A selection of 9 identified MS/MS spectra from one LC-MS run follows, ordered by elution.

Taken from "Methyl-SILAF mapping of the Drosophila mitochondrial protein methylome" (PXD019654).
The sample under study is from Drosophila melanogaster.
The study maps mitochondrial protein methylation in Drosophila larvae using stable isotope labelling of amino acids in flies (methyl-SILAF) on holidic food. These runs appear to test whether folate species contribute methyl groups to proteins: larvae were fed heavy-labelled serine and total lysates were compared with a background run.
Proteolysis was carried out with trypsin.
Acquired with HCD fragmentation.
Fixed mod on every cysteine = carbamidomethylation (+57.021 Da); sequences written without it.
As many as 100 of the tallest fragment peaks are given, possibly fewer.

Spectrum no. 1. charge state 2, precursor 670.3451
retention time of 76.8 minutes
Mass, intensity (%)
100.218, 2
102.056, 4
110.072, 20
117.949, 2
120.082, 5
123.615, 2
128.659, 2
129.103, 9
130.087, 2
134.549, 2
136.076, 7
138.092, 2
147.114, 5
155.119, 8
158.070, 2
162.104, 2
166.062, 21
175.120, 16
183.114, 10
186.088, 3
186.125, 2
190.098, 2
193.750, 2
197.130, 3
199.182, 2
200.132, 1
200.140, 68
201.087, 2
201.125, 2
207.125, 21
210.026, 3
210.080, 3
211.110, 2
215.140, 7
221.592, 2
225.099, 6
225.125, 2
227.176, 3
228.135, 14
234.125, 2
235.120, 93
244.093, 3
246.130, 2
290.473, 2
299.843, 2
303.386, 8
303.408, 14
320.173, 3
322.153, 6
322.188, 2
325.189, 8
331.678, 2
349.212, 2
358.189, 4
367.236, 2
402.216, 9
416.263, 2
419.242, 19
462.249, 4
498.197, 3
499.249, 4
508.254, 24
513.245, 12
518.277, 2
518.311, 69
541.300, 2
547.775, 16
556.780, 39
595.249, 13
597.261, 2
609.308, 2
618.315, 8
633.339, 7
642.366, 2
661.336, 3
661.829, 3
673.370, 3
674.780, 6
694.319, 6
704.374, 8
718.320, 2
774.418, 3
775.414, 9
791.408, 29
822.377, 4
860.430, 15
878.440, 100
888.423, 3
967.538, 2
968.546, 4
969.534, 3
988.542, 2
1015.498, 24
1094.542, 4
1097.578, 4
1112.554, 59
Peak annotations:
175.120  y1
322.188  y2
419.242  y3
518.311  y4
633.339  y5
704.374  y6
791.408  y7
878.440  y8
1015.498  y9
508.254  y9++
1112.554  y10
556.780  y10++
228.135  b2
325.189  b3
462.249  b4
822.377  b8
402.216  y3-NH3
860.430  y8-H2O
499.249  y9-H2O++
1094.542  y10-H2O
547.775  y10-H2O++
211.110  b2-NH3
200.140  a2
661.336  prec-H2O++
661.829  prec-NH3++
197.130  internal VP
207.125  internal PH-CO
225.099  internal HS
235.120  internal PH
322.153  internal PHS
595.249  internal PHSSAD
110.072  imm. H
120.082  imm. F
ID: NLPHSSADVPFR 99%
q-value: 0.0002
Protein: glycerol kinase (Gk2, Q961K9)

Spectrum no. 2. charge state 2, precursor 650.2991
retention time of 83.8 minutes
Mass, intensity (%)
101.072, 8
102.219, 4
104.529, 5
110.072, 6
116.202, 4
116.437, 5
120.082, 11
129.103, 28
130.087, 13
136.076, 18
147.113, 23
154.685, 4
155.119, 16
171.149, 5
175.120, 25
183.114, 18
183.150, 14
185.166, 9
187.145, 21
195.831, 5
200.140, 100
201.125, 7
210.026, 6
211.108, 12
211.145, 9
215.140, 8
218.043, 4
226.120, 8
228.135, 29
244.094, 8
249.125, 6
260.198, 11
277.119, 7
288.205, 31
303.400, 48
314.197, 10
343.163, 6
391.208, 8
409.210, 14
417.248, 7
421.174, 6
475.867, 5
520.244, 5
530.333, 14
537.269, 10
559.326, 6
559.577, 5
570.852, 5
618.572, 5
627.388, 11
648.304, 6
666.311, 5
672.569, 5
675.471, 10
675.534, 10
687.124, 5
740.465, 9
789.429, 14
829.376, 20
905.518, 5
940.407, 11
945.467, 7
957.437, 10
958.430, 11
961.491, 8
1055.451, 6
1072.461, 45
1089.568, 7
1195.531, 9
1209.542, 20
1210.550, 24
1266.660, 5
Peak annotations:
147.113  y1
409.210  y3
537.269  y4
666.311  y5
829.376  y6
957.437  y7
1072.461  y8
228.135  b2
343.163  b3
129.103  y1-H2O
130.087  y1-NH3
520.244  y4-NH3
648.304  y5-H2O
940.407  y7-NH3
211.108  b2-NH3
200.140  a2
421.174  internal QYE
101.072  imm. Q
120.082  imm. F
136.076  imm. Y
ID: NLDQYEQFDK 99%
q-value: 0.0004
Protein: NOL1/NOP2/Sun domain family member 4 (l(2)10685, Q9VPX3)

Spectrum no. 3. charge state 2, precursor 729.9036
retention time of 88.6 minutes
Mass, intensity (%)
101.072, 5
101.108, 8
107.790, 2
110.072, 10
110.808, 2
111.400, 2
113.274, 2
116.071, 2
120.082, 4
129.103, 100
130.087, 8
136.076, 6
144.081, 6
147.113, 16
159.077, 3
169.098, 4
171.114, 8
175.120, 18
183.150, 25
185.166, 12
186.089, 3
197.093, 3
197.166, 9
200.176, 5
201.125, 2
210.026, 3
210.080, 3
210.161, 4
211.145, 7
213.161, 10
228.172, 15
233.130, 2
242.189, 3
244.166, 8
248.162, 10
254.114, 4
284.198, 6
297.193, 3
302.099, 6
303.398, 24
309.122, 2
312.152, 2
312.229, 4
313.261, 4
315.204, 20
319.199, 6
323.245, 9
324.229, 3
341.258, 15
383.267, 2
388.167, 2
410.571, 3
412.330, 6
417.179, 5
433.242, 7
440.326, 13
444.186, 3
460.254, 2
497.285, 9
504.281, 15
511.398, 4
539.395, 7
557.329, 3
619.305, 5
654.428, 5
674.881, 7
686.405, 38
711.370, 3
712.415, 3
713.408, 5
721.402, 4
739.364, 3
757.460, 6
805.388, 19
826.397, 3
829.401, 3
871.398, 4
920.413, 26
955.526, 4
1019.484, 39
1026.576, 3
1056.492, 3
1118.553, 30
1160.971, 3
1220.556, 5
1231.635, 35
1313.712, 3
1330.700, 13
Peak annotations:
147.113  y1
248.162  y2
319.199  y3
433.242  y4
504.281  y5
619.305  y6
805.388  y7
920.413  y8
1019.484  y9
1118.553  y10
1231.635  y11
1330.700  y12
228.172  b2
341.258  b3
440.326  b4
539.395  b5
654.428  b6
955.526  b8
1026.576  b9
129.103  y1-H2O
130.087  y1-NH3
210.161  b2-H2O
211.145  b2-NH3
323.245  b3-H2O
324.229  b3-NH3
101.108  a1
200.176  a2
313.261  a3
412.330  a4
511.398  a5
185.166  internal VI-CO
186.089  internal AN
213.161  internal VI
312.229  internal VIV
ID: KVIVVDWDANATK 99%
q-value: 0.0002
Protein: Mitochondrial import inner membrane translocase subunit TIM50-C (ttm50, Q9W4V8)

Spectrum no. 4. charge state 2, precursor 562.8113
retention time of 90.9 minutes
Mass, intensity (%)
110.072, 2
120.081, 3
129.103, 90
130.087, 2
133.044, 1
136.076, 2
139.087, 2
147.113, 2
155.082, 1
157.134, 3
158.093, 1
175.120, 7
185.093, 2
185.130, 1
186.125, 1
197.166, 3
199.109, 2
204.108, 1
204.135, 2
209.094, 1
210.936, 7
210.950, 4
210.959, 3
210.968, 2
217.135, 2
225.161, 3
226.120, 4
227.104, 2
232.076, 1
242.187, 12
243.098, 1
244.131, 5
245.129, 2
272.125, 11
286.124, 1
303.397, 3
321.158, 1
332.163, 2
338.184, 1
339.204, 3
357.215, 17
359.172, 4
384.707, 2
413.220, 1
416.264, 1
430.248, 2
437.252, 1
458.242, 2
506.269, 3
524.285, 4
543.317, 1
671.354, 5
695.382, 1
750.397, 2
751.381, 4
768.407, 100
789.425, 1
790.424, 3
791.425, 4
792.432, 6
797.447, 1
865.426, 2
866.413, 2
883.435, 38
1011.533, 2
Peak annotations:
175.120  y1
338.184  y2
437.252  y3
524.285  y4
671.354  y5
768.407  y6
384.707  y6++
883.435  y7
1011.533  y8
506.269  y8++
242.187  b2
357.215  b3
158.093  y1-NH3
321.158  y2-NH3
750.397  y6-H2O
751.381  y6-NH3
865.426  y7-H2O
866.413  y7-NH3
225.161  b2-NH3
339.204  b3-H2O
217.135  internal PF-CO
244.131  internal KD
245.129  internal PF
332.163  internal PFS
120.081  imm. F
136.076  imm. Y
ID: LKDPFSVYR 99%
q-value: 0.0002
Protein: Succinate dehydrogenase [ubiquinone] iron-sulfur subunit, mitochondrial (SdhB, P21914)

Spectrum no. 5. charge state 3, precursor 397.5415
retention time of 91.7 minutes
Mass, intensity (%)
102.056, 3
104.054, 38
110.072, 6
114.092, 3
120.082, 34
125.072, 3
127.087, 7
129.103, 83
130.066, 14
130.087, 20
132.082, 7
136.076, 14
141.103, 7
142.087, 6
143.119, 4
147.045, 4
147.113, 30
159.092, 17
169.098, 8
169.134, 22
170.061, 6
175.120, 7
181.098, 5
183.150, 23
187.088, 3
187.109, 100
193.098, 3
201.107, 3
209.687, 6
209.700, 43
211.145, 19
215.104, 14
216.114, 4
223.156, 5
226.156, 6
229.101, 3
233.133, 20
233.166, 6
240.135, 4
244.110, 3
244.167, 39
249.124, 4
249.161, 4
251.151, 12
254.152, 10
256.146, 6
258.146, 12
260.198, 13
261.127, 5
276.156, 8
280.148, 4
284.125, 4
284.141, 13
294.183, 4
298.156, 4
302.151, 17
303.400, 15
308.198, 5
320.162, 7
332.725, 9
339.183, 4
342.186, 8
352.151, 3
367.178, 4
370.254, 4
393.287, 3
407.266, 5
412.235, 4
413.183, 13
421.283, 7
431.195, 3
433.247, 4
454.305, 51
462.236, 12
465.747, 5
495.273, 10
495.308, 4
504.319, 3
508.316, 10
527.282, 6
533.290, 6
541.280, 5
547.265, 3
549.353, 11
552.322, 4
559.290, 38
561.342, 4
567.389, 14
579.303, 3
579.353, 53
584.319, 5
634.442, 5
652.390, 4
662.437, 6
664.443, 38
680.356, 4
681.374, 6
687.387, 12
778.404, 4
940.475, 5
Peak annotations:
147.113  y1
276.156  y2
462.236  y3
559.290  y4
280.148  y4++
687.387  y5
465.747  y7++
261.127  b2
129.103  y1-H2O
130.087  y1-NH3
258.146  y2-H2O
541.280  y4-H2O
254.152  b3-CH4SO
233.133  a2
102.056  imm. E
104.054  imm. M
159.092  imm. W
ID: M(+15.99)LGWKPWEK 99%
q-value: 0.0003
Protein: NADH dehydrogenase (Ubiquinone) 13 kDa B subunit (ND-13B, Q9VTB4)
Looks chimeric with: MPIPLPK/2 at m/z 398.25, with b2 229.101, y2 244.167, b3 342.186, y4 454.305, b5 552.322, y5 567.389, y6 664.443

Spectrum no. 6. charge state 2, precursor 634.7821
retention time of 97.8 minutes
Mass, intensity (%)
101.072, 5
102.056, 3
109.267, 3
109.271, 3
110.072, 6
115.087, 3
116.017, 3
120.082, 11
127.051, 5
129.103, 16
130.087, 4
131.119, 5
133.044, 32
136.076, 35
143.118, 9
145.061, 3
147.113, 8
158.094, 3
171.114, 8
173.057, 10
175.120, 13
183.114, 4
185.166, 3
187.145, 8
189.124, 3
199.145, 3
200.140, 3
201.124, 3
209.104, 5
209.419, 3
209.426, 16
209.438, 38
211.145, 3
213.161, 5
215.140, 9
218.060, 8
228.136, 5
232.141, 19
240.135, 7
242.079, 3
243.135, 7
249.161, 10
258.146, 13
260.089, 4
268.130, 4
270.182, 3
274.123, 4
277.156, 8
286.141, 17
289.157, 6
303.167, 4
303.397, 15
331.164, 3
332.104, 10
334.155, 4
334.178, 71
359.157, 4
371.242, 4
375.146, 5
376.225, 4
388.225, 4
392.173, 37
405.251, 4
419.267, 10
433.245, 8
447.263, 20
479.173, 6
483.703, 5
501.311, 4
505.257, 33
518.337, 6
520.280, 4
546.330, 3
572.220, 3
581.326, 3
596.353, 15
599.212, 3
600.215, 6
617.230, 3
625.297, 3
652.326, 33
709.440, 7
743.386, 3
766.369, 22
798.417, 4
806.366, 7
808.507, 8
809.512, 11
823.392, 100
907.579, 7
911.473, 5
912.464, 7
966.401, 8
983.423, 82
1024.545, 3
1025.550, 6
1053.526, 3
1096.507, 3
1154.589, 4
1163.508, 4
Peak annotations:
175.120  y1
232.141  y2
392.173  y3
505.257  y4
652.326  y5
766.369  y6
823.392  y7
983.423  y8
1096.507  y9
173.057  b2
286.141  b3
158.094  y1-NH3
375.146  y3-NH3
806.366  y7-NH3
966.401  y8-NH3
483.703  y8-NH3++
268.130  b3-H2O
600.215  b6-NH3
145.061  a2
258.146  a3
143.118  internal GL-CO
171.114  internal GL
218.060  internal CG
274.123  internal LC
332.104  internal CGN
479.173  internal CGNF
120.082  imm. F
133.044  imm. C(cam)
ID: DGLCGNFLCGR 99%
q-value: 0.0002
Looks chimeric with: GSDVVVIPAGVPR/2 at m/z 633.37, with b3 260.089, b4 359.157, y3 371.242, y6 596.353, y7 709.440, y8 808.507, y9 907.579

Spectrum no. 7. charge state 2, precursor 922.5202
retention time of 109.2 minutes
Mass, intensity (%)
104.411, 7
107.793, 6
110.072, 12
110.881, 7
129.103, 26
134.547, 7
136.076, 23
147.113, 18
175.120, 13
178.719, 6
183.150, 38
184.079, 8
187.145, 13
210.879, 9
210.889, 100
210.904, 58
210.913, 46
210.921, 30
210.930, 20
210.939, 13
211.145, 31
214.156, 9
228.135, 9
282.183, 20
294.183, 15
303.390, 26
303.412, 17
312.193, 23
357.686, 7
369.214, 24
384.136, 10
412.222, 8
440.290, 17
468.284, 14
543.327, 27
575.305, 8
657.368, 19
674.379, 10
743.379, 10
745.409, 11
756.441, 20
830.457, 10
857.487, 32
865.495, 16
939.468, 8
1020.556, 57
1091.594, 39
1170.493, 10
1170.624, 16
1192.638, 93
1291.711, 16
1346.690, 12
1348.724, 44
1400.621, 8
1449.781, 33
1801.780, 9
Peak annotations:
175.120  y1
543.327  y5
657.368  y6
756.441  y7
857.487  y8
1020.556  y9
1091.594  y10
1192.638  y11
1291.711  y12
1348.724  y13
1449.781  y14
830.457  y16++
282.183  b3
294.183  internal PIT-H2O
312.193  internal PIT
369.214  internal PITG
412.222  internal TVNP
468.284  internal PITGV
136.076  imm. Y
ID: LAPITGVTAYTVNPGITR 99%
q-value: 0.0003

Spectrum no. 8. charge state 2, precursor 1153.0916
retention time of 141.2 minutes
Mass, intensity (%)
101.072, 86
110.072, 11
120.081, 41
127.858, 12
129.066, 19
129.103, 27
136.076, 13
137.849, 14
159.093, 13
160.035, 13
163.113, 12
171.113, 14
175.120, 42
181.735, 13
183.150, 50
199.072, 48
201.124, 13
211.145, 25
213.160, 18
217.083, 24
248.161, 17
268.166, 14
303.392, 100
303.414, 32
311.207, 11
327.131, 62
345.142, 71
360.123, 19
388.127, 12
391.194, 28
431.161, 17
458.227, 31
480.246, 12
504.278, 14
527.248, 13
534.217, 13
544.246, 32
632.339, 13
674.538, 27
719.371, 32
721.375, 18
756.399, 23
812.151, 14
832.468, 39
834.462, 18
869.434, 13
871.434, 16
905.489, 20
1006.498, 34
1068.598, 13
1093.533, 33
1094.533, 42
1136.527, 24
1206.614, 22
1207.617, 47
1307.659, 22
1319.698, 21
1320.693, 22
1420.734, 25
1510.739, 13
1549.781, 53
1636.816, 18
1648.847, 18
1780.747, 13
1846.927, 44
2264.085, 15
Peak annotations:
248.161  y2
721.375  y7
834.462  y8
905.489  y9
1307.659  y12
1420.734  y13
1549.781  y14
1648.847  y15
211.145  b2
544.246  b5
756.399  b7
129.103  y1-H2O
480.246  b5-CH4SO
183.150  a2
ID: LPM(+15.99)DALVEIECIALTGSVETK 99%
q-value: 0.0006
Protein: RutC family protein UK114 (UK114, Q9V3W0)

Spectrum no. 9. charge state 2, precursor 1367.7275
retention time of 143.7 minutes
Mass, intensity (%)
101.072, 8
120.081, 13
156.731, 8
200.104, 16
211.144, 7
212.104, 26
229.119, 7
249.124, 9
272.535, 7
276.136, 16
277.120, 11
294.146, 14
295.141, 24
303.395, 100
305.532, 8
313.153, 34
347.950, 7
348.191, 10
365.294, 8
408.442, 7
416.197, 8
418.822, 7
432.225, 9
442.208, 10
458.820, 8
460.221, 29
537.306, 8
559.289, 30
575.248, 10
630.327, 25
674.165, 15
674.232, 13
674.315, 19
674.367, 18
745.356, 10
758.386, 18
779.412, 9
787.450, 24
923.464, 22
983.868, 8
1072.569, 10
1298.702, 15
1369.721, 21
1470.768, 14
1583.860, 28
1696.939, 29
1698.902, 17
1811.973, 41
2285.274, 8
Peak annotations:
294.146  y2
923.464  y8
211.144  b2
787.450  b8
1298.702  b12
1369.721  b13
1470.768  b14
1583.860  b15
1696.939  b16
1811.973  b17
276.136  y2-H2O
277.120  y2-NH3
295.141  internal PNT-H2O
313.153  internal PNT
348.191  internal TFV
460.221  internal PNTF
537.306  internal PGPSVV
559.289  internal PNTFV
630.327  internal PNTFVA
101.072  imm. Q
120.081  imm. F
ID: IPGPSVVHPWEVATLIDPNTFVAQF 90%
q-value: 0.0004
Protein: RT07901p (Dmel\CG13230, A1Z8F3)